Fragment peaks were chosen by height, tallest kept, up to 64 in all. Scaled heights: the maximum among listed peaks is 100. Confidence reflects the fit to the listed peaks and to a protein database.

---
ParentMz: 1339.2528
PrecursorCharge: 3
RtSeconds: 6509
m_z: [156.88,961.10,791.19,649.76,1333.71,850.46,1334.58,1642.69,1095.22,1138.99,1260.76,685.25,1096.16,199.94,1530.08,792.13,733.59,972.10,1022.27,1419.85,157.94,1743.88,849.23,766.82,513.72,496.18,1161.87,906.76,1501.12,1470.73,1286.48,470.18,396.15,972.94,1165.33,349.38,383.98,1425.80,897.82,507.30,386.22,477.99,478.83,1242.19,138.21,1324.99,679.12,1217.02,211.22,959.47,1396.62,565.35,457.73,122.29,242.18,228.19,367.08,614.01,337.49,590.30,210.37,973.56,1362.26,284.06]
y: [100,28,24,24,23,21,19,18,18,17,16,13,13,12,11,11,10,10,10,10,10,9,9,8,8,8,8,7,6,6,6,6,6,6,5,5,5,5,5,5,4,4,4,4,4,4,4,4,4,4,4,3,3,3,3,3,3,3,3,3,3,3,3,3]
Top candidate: QVSSESDPEGPIAAQMLSFVMDDPDFESDESDTQRR (90%)
Modifications: none | Bonds covered: 6 of 35 | Source protein: Rab-like protein 6 (Rabl6, Q5U3K5) | Location: 548-583
Fragment matches:
mz,ion
156.88,y1-H2O
199.94,a2
211.22,b2-NH3
228.19,b2
590.30,a6
685.25,y11(2+) or b14(2+)
791.19,y20-H2O(3+) or y13(2+)
849.23,y14(2+)
959.47,b9
972.10,y16(2+)
1095.22,y18(2+) or y29(3+)
1260.76,y21(2+)
1642.69,y29(2+)

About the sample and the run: Derived from Mus musculus. Recorded for this sample: strain: Swiss; material: brain synaptic membrane fraction; time: postnatal day 15. Peptides were produced with trypsin as the protease. These are HCD spectra acquired on Orbitrap Fusion. Fragment tolerance: 0.5 m/z.